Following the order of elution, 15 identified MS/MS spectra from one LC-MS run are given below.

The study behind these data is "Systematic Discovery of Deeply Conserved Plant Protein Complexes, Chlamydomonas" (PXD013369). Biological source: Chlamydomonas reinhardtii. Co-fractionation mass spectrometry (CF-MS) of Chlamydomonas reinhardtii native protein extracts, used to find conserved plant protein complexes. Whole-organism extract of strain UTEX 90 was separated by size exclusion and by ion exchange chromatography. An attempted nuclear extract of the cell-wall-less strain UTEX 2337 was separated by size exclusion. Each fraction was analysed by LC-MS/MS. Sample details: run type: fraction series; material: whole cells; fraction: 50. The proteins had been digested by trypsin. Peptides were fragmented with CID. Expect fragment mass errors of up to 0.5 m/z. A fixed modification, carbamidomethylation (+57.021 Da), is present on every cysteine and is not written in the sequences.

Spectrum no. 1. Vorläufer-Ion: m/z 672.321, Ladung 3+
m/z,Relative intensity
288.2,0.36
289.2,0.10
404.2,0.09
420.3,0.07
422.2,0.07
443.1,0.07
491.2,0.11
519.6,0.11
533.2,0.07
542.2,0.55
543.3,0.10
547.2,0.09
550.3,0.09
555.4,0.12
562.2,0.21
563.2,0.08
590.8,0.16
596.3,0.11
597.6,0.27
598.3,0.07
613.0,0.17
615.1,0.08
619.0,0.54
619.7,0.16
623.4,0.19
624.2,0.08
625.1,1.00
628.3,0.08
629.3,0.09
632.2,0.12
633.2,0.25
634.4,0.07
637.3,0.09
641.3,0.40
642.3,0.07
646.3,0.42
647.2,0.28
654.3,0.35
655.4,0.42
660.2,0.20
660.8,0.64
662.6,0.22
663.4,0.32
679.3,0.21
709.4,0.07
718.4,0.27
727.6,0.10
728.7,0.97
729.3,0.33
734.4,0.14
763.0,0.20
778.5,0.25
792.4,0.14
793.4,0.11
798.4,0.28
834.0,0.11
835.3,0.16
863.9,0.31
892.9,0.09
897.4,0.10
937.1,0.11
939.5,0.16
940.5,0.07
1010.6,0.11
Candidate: AAPAATADHTMAATTAAAADSK (highly likely)
Calculated mass: 2013.9426 Da; Bonds covered: 9 of 21; Organism: Chlamydomonas reinhardtii; Stretches of unproven order: P3-M11, D20-K22
Ion assignments: 420.3 (y4), 491.2 (y5), 519.6 (b11++), 562.2 (y6), 563.2 (y6 M+1), 590.8 (b13++), 625.1 (y20+++), 633.2 (y7), 634.4 (y7 M+1), 641.3 (b14++), 718.4 (b16-H2O++), 727.6 (b16++), 734.4 (y8), 763.0 (b17++), 798.4 (b18++), 834.0 (b19++), 835.3 (y9), 937.1 (y20++)

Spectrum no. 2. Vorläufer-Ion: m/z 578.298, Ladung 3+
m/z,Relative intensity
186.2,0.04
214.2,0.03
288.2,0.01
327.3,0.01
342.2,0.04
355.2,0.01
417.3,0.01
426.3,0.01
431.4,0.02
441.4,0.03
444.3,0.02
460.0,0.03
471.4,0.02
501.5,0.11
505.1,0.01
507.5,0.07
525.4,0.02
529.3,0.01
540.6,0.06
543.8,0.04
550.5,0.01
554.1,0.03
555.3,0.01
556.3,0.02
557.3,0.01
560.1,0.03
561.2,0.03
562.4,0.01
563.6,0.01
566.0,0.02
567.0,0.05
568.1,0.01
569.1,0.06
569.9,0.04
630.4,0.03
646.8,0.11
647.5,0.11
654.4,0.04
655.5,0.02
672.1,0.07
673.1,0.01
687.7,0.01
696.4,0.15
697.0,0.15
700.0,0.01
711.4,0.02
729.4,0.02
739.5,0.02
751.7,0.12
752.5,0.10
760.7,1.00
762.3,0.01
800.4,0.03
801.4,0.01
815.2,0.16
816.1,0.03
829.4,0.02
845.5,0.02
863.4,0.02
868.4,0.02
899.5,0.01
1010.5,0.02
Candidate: NVQVMNEGPGHVPLNK (highly likely)
Calculated mass: 1731.8726 Da; Bonds covered: 6 of 15; Organism: Chlamydomonas reinhardtii; Stretches of unproven order: N1-V2, M5-E7, P9-V12, P13-K16
Ion assignments: 186.2 (a2), 214.2 (b2), 342.2 (b3), 431.4 (y8++), 441.4 (b4), 460.0 (y9++), 471.4 (y4), 501.5 (y14-H2O+++), 646.8 (y12++), 696.4 (y13++), 751.7 (y14-H2O++), 760.7 (y14++), 815.2 (b7), 816.1 (b7 M+1)

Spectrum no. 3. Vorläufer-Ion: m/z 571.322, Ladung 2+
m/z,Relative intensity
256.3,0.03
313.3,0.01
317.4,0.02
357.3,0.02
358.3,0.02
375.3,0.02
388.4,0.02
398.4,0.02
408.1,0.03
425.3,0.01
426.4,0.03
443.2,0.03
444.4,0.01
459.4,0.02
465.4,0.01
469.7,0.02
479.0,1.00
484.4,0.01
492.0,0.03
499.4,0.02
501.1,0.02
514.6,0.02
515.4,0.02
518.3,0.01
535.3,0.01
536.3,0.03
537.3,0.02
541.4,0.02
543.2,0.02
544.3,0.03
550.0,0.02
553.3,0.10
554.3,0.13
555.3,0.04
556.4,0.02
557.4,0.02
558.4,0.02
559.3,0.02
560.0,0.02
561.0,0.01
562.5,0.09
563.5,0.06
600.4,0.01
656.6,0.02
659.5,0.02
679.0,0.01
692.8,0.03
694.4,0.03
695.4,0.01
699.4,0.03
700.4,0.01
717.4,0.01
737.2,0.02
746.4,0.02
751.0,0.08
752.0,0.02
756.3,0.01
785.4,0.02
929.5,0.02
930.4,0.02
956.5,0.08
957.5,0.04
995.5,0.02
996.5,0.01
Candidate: IVDDRWPIK (highly likely)
Calculated mass: 1140.6291 Da; Bonds covered: 5 of 8; Organism: Chlamydomonas reinhardtii; Stretches of unproven order: I1-V2, P7-I8
Ion assignments: 443.2 (b4), 543.2 (y4), 562.5 (prec-H2O++), 699.4 (y5), 700.4 (y5 M+1), 785.4 (b6), 929.5 (y7), 930.4 (y7 M+1), 995.5 (b8), 996.5 (b8 M+1)

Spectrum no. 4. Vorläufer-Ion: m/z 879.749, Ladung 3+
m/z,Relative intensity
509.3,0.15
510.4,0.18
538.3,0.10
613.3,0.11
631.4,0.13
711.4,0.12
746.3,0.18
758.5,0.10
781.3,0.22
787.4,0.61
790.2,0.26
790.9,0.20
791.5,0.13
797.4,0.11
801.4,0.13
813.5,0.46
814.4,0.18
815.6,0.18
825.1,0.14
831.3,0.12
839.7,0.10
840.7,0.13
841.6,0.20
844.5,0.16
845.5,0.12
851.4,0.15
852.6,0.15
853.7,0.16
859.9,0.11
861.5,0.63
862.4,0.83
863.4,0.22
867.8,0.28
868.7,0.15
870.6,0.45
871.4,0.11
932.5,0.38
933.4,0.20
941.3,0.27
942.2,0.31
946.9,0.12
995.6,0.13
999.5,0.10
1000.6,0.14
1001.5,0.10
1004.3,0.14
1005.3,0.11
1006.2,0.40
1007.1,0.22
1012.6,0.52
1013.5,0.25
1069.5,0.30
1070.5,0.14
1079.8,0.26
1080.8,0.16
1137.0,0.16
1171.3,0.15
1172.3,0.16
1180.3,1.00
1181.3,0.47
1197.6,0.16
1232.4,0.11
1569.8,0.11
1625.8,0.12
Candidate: RAAAGGEAEAQPSMLQHWDEQGAAR (highly likely)
Calculated mass: 2636.2150 Da; Bonds covered: 7 of 24; Stretches of unproven order: R1-E7, A8-Q11, P12-L15, E20-R25
Ion assignments: 613.3 (b7), 631.4 (y6), 746.3 (y7), 813.5 (b9 or y14++), 844.5 (b17-H2O++), 853.7 (b17++), 932.5 (y8), 933.4 (y8 M+1), 1004.3 (b19++ or y18-H2O++), 1012.6 (b11), 1013.5 (b11 M+1), 1069.5 (y9), 1070.5 (y9 M+1), 1197.6 (y10), 1232.4 (b24++ or y24-H2O++), 1625.8 (y14)

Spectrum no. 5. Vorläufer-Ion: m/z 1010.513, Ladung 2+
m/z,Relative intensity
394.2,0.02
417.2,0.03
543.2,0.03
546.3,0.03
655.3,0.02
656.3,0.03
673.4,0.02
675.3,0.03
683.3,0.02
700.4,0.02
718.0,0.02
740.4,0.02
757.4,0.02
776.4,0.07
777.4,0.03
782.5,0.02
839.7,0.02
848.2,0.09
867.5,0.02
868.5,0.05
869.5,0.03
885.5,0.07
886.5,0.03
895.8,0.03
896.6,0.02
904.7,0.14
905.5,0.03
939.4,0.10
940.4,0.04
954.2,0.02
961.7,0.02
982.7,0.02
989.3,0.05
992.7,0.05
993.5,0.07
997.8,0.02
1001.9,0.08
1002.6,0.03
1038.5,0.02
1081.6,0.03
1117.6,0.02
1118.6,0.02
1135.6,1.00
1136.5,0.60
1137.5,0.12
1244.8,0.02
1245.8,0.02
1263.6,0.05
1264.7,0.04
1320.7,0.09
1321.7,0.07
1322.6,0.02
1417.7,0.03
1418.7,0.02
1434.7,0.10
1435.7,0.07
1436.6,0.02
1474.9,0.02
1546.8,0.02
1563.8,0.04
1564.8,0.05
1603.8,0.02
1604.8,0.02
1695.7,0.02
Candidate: LVLMENGKPVYTEEGNAR (almost certain)
Calculated mass: 2019.0095 Da; Bonds covered: 13 of 17; Organism: Chlamydomonas reinhardtii; Stretches of unproven order: L1-V2, G15-R18
Ion assignments: 417.2 (y4), 546.3 (y5), 675.3 (y6), 683.3 (b6-NH3), 700.4 (b6), 718.0 (y13++), 740.4 (b7-NH3), 757.4 (b7), 776.4 (y7), 777.4 (y7 M+1), 848.2 (y15++), 867.5 (b8-H2O), 868.5 (b8-NH3), 869.5 (b8-NH3 M+1), 885.5 (b8), 886.5 (b8 M+1), 904.7 (y16++), 939.4 (y8), 940.4 (y8 M+1), 1001.9 (prec-H2O++), 1038.5 (y9), 1081.6 (b10), 1118.6 (y10-NH3), 1135.6 (y10), 1136.5 (y10 M+1), 1244.8 (b11), 1263.6 (y11), 1264.7 (y11 M+1), 1320.7 (y12), 1321.7 (y12 M+1), 1417.7 (y13-NH3), 1418.7 (y13-NH3 M+1), 1434.7 (y13), 1435.7 (y13 M+1), 1546.8 (y14-NH3), 1563.8 (y14), 1564.8 (y14 M+1), 1603.8 (b14), 1604.8 (b14 M+1)

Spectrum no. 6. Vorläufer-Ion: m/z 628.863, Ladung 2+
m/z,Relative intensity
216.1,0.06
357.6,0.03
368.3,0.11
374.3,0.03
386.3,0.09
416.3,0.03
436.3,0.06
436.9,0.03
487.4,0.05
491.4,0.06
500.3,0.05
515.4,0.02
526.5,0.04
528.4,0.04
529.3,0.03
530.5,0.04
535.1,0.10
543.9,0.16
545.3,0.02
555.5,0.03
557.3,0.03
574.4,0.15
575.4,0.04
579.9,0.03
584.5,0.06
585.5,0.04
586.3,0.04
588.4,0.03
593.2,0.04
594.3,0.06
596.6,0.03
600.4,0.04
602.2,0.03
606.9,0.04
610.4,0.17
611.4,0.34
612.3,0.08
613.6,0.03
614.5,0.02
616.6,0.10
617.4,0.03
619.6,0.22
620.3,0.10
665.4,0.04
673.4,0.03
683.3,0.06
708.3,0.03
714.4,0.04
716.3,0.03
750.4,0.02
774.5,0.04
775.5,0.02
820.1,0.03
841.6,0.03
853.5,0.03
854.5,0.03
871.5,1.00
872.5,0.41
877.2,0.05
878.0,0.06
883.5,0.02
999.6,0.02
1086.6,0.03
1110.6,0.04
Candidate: GLSQPTVSIQVK (almost certain)
Calculated mass: 1255.7136 Da; Bonds covered: 9 of 11; Organism: Chlamydomonas reinhardtii; Stretches of unproven order: G1-L2, Q10-V11
Ion assignments: 368.3 (b4-H2O), 374.3 (y3), 386.3 (b4), 487.4 (y4), 535.1 (y10-H2O++), 543.9 (y10++), 557.3 (y5-NH3), 574.4 (y5), 575.4 (y5 M+1), 584.5 (b6), 665.4 (b7-H2O), 673.4 (y6), 683.3 (b7), 774.5 (y7), 775.5 (y7 M+1), 853.5 (y8-H2O), 871.5 (y8), 872.5 (y8 M+1), 883.5 (b9), 999.6 (y9), 1086.6 (y10), 1110.6 (b11)

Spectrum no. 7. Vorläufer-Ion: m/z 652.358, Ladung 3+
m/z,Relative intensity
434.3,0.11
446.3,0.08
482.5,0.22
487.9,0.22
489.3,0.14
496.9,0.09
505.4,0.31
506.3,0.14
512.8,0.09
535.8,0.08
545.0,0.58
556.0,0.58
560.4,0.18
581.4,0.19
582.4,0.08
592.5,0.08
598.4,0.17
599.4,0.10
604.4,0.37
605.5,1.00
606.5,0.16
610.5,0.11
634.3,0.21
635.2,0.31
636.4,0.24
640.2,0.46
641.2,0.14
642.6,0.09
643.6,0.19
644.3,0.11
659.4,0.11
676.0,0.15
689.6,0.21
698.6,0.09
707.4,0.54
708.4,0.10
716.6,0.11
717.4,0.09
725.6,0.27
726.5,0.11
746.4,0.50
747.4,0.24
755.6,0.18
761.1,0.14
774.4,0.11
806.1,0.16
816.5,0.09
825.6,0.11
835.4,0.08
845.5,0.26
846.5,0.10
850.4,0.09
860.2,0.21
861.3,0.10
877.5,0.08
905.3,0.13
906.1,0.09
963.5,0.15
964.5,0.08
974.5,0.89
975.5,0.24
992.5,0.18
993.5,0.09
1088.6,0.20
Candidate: KHVGEADIIFVSVNTPTK (almost certain)
Calculated mass: 1954.0524 Da; Bonds covered: 8 of 17; Organism: Chlamydomonas reinhardtii; Stretches of unproven order: K1-I8, P16-K18
Ion assignments: 446.3 (y4), 482.5 (b9++), 496.9 (y9++), 556.0 (b10++), 560.4 (y5), 605.5 (b11++), 659.4 (y6), 698.6 (b13++), 746.4 (y7), 747.4 (y7 M+1), 755.6 (b14++), 806.1 (b15++), 845.5 (y8 or y16++), 850.4 (b8), 905.3 (b17++ or y17-H2O++), 963.5 (b9), 964.5 (b9 M+1), 992.5 (y9), 993.5 (y9 M+1)

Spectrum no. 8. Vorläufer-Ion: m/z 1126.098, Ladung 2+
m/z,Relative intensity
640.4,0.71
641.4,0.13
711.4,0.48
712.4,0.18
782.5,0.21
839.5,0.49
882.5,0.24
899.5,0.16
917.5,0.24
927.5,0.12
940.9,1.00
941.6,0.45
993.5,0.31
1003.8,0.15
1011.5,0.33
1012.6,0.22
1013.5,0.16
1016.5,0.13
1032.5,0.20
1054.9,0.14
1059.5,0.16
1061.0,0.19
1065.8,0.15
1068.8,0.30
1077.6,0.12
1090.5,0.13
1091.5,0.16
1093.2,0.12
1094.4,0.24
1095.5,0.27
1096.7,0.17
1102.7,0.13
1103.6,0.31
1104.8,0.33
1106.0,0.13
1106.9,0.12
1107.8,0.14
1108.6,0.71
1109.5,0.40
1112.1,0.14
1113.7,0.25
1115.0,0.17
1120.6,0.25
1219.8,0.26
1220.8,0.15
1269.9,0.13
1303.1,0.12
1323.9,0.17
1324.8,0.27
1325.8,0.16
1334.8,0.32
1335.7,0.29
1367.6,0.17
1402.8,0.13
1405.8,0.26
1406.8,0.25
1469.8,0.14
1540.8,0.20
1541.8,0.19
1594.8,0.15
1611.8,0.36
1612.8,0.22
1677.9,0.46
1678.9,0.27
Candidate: VDVTATSTAADVPQLAAPASPLR (highly likely)
Calculated mass: 2250.1856 Da; Bonds covered: 7 of 22; Organism: Chlamydomonas reinhardtii; Stretches of unproven order: V1-A9, P13-L15, P18-R23
Ion assignments: 640.4 (y6), 641.4 (y6 M+1), 711.4 (y7), 712.4 (y7 M+1), 782.5 (y8), 899.5 (b10-H2O), 917.5 (b10), 1032.5 (b11), 1102.7 (y11-H2O), 1103.6 (y11-NH3 or a12), 1120.6 (y11), 1219.8 (y12), 1220.8 (y12 M+1), 1334.8 (y13), 1335.7 (y13 M+1), 1405.8 (y14), 1406.8 (y14 M+1), 1469.8 (b15), 1540.8 (b16), 1541.8 (b16 M+1), 1594.8 (b17-NH3), 1611.8 (b17), 1612.8 (b17 M+1)

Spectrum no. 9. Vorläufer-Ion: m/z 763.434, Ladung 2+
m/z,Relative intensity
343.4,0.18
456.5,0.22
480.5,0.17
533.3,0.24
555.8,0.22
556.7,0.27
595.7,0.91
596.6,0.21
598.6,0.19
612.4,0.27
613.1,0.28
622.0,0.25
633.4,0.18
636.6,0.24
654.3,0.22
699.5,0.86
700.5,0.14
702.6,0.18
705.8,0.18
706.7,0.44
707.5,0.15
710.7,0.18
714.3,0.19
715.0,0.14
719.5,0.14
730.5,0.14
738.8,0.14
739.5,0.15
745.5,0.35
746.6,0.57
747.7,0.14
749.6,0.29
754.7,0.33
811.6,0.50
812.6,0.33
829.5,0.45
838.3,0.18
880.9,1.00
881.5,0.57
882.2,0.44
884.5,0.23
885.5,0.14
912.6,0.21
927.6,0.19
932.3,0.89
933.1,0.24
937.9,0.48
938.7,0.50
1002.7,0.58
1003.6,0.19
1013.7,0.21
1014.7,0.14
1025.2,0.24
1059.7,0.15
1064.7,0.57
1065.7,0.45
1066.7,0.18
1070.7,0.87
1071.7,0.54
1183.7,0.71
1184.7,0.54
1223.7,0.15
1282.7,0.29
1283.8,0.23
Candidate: DKVIGTYLGVFVSK (almost certain)
Calculated mass: 1524.8552 Da; Bonds covered: 8 of 13; Organism: Chlamydomonas reinhardtii; Stretches of unproven order: D1-K2, G9-V10, F11-K14
Ion assignments: 343.4 (b3), 456.5 (b4), 480.5 (y4), 636.6 (y6), 749.6 (y7), 754.7 (prec-H2O++), 912.6 (y8), 1013.7 (y9), 1014.7 (y9 M+1), 1070.7 (y10), 1071.7 (y10 M+1), 1183.7 (y11), 1184.7 (y11 M+1), 1282.7 (y12), 1283.8 (y12 M+1)

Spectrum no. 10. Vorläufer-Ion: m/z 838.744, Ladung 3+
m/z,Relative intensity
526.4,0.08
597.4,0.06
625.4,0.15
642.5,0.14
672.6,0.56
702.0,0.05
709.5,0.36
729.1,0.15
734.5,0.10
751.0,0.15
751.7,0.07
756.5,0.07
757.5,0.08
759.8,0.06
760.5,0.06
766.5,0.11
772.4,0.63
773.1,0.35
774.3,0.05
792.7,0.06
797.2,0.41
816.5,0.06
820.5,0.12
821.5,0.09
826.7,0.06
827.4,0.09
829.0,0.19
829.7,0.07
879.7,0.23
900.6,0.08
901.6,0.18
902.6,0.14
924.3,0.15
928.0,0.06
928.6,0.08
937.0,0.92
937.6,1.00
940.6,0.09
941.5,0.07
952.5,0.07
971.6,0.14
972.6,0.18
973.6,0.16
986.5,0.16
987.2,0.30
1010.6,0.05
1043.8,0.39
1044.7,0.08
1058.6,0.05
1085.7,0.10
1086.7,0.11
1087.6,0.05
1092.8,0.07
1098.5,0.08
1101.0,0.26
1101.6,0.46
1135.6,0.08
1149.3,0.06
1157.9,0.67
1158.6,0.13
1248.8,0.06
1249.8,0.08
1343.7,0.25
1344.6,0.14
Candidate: AELDNVDTISIPSTTHWCLDVK (almost certain)
Calculated mass: 2513.2108 Da; Bonds covered: 10 of 21; Organism: Chlamydomonas reinhardtii; Stretches of unproven order: A1-E2, S10-I11, P12-H16, W17-K22
Ion assignments: 642.5 (b6), 672.6 (y11++), 729.1 (y12++ or b14++), 734.5 (y19+++), 757.5 (b7), 772.4 (y13++ or y20+++), 820.5 (y6), 829.0 (y14++), 879.7 (y15++), 928.0 (y16-H2O++), 937.0 (y16++), 971.6 (b9), 986.5 (y17++), 1043.8 (y18++), 1101.0 (y19++), 1157.9 (y20++), 1343.7 (y11), 1344.6 (y11 M+1)

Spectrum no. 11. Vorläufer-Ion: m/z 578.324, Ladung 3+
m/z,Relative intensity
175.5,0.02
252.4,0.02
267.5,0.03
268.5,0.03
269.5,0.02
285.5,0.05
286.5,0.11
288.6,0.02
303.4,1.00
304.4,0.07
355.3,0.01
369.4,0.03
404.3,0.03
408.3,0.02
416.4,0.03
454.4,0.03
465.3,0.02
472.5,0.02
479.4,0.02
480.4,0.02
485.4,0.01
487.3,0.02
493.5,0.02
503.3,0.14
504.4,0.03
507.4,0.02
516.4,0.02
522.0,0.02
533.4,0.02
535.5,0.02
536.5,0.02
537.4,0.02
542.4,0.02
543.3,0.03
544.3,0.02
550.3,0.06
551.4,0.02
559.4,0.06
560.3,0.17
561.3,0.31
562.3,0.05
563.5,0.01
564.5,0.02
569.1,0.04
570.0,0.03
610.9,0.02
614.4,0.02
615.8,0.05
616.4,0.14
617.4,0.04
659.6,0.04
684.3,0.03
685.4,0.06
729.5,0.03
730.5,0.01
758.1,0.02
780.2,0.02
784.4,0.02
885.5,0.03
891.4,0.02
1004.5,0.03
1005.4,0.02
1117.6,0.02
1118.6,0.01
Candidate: FALSSEQQLLISQLR (highly likely)
Calculated mass: 1731.9519 Da; Bonds covered: 6 of 14; Organism: Chlamydomonas reinhardtii; Stretches of unproven order: F1-Q8, Q13-L14
Ion assignments: 503.3 (y4), 504.4 (y4 M+1), 559.4 (b10++), 615.8 (b11++), 616.4 (y5), 659.6 (b12++), 729.5 (y6), 730.5 (y6 M+1), 780.2 (b14++), 784.4 (y14-H2O++), 891.4 (b8), 1004.5 (b9), 1005.4 (b9 M+1), 1117.6 (b10), 1118.6 (b10 M+1)

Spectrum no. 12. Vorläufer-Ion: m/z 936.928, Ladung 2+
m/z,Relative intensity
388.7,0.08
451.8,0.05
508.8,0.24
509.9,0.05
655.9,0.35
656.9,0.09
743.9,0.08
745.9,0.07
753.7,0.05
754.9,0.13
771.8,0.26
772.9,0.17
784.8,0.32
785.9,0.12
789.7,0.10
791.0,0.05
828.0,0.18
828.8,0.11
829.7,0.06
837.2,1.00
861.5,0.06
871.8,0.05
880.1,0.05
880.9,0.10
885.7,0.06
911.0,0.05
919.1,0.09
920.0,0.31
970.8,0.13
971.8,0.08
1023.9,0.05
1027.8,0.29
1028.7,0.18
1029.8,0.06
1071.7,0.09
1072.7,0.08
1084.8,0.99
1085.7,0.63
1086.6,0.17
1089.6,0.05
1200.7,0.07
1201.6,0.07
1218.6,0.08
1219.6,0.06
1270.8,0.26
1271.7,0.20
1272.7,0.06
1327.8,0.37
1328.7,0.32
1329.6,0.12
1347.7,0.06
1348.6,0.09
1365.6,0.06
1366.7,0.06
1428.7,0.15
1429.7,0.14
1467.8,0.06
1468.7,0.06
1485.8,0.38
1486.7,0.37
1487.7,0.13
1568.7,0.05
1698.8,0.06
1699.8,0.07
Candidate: NSWGTGWGGWEFGYIR (almost certain)
Calculated mass: 1871.8380 Da; Bonds covered: 12 of 15; Organism: Chlamydomonas reinhardtii; Stretches of unproven order: S2-W3, G13-I15
Ion assignments: 388.7 (b3), 784.8 (y6), 785.9 (y6 M+1), 789.7 (b7), 880.1 (y15++), 885.7 (b9-H2O), 970.8 (y7), 971.8 (y7 M+1), 1027.8 (y8), 1028.7 (y8 M+1), 1071.7 (b10-H2O), 1084.8 (y9), 1085.7 (y9 M+1), 1089.6 (b10), 1200.7 (b11-H2O), 1201.6 (b11-NH3), 1218.6 (b11), 1219.6 (b11 M+1), 1270.8 (y10), 1271.7 (y10 M+1), 1327.8 (y11), 1328.7 (y11 M+1), 1347.7 (b12-H2O), 1348.6 (b12-NH3), 1365.6 (b12), 1366.7 (b12 M+1), 1428.7 (y12), 1429.7 (y12 M+1), 1467.8 (y13-H2O), 1468.7 (y13-NH3), 1485.8 (y13), 1486.7 (y13 M+1), 1568.7 (b14-NH3), 1698.8 (b15), 1699.8 (b15 M+1)

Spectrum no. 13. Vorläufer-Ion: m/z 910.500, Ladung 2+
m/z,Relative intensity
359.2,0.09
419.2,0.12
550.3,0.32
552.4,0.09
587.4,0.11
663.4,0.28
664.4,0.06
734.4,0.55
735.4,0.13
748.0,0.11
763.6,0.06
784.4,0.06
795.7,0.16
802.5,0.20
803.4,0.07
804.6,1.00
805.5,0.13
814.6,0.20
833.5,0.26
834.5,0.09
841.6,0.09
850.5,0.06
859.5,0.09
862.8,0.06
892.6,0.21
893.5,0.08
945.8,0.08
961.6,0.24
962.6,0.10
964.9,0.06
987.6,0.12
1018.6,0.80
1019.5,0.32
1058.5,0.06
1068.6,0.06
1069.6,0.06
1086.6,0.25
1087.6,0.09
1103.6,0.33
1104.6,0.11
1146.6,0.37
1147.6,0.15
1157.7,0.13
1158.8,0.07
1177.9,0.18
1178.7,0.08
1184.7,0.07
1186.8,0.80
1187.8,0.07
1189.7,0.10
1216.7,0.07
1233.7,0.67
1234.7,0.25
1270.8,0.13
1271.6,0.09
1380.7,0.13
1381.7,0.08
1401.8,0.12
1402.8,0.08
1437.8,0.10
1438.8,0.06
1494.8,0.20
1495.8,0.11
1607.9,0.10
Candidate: IVLGGFSQGGAVALMMLR (almost certain)
Calculated mass: 1818.9848 Da; Bonds covered: 13 of 17; Organism: Chlamydomonas reinhardtii; Stretches of unproven order: I1-V2, G10-A11, M16-R18
Ion assignments: 419.2 (y3), 550.3 (y4), 587.4 (b6), 663.4 (y5), 664.4 (y5 M+1), 734.4 (y6), 735.4 (y6 M+1), 748.0 (y15++), 784.4 (b8-H2O), 802.5 (b8), 803.4 (b8 M+1), 804.6 (y16++), 833.5 (y7), 834.5 (y7 M+1), 859.5 (b9), 961.6 (y9), 962.6 (y9 M+1), 987.6 (b11), 1018.6 (y10), 1019.5 (y10 M+1), 1068.6 (b12-H2O), 1086.6 (b12), 1087.6 (b12 M+1), 1146.6 (y11), 1147.6 (y11 M+1), 1157.7 (b13), 1158.8 (b13 M+1), 1216.7 (y12-NH3), 1233.7 (y12), 1234.7 (y12 M+1), 1270.8 (b14), 1271.6 (b14 M+1), 1380.7 (y13), 1381.7 (y13 M+1), 1401.8 (b15), 1402.8 (b15 M+1), 1437.8 (y14), 1438.8 (y14 M+1), 1494.8 (y15), 1495.8 (y15 M+1), 1607.9 (y16)

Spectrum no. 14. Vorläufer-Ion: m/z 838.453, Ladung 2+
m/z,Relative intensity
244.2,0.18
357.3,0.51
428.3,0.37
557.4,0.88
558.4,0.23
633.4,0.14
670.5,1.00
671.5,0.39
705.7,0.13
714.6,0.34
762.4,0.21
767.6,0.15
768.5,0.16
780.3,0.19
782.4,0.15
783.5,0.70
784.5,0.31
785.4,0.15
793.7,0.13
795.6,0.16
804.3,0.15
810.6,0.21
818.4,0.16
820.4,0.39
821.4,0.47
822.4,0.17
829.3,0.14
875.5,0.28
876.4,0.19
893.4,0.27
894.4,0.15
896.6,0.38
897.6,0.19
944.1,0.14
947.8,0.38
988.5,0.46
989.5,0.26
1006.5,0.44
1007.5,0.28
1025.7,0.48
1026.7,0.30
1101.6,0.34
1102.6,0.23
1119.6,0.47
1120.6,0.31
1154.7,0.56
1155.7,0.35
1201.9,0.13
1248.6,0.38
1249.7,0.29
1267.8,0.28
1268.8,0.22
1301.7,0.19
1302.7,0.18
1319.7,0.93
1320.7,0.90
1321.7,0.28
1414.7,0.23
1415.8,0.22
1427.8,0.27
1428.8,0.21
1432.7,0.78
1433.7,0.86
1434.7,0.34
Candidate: TFCLEELLLEALPK (almost certain)
Calculated mass: 1674.8902 Da; Bonds covered: 11 of 13; Organism: Chlamydomonas reinhardtii; Stretches of unproven order: T1-F2, P13-K14
Ion assignments: 244.2 (y2), 357.3 (y3), 428.3 (y4), 557.4 (y5), 558.4 (y5 M+1), 633.4 (b5-H2O), 670.5 (y6), 671.5 (y6 M+1), 714.6 (y12++), 762.4 (b6-H2O), 780.3 (b6), 783.5 (y7), 784.5 (y7 M+1), 829.3 (prec-H2O++), 875.5 (b7-H2O), 876.4 (b7-H2O M+1), 893.4 (b7), 894.4 (b7 M+1), 896.6 (y8), 897.6 (y8 M+1), 988.5 (b8-H2O), 989.5 (b8-H2O M+1), 1006.5 (b8), 1007.5 (b8 M+1), 1025.7 (y9), 1026.7 (y9 M+1), 1101.6 (b9-H2O), 1102.6 (b9-H2O M+1), 1119.6 (b9), 1120.6 (b9 M+1), 1154.7 (y10), 1155.7 (y10 M+1), 1248.6 (b10), 1249.7 (b10 M+1), 1267.8 (y11), 1268.8 (y11 M+1), 1301.7 (b11-H2O), 1302.7 (b11-H2O M+1), 1319.7 (b11), 1320.7 (b11 M+1), 1414.7 (b12-H2O), 1415.8 (b12-H2O M+1), 1427.8 (y12), 1428.8 (y12 M+1), 1432.7 (b12), 1433.7 (b12 M+1)

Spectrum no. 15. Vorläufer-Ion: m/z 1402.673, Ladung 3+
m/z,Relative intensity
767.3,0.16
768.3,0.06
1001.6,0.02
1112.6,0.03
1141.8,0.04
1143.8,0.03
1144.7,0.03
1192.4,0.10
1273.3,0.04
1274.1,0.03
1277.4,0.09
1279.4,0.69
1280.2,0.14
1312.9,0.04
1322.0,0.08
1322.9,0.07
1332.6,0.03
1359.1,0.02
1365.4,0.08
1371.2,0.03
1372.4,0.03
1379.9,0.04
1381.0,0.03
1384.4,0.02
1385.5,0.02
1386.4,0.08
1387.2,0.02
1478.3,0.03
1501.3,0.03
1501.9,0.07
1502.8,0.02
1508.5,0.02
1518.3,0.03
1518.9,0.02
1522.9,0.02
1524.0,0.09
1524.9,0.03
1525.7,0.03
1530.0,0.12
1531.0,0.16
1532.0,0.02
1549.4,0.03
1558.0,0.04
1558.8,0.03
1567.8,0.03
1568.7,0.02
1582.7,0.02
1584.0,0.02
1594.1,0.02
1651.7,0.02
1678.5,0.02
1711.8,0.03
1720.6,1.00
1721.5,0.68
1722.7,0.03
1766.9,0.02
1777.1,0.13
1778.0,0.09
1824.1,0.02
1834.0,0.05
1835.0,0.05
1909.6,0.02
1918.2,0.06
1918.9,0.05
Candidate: (ac)-AEEPANLPDLLTEFAGITGASELVAEHYLSACNYDLNR (highly likely)
Calculated mass: 4204.9899 Da; Bonds covered: 11 of 37; Organism: Chlamydomonas reinhardtii; Stretches of unproven order: A1-E3, P4-A5, P8-L10, T12-E13, G16-I17, T18-L29, S30-R38
Ion assignments: 767.3 (b7), 768.3 (b7 M+1), 1112.6 (y9), 1192.4 (y21++), 1277.4 (y23++), 1279.4 (y35+++), 1312.9 (y24++), 1386.4 (y25++), 1501.3 (y27++), 1558.0 (y28++), 1582.7 (b14), 1720.6 (y31++), 1777.1 (y32++), 1834.0 (y33++), 1918.2 (y35++)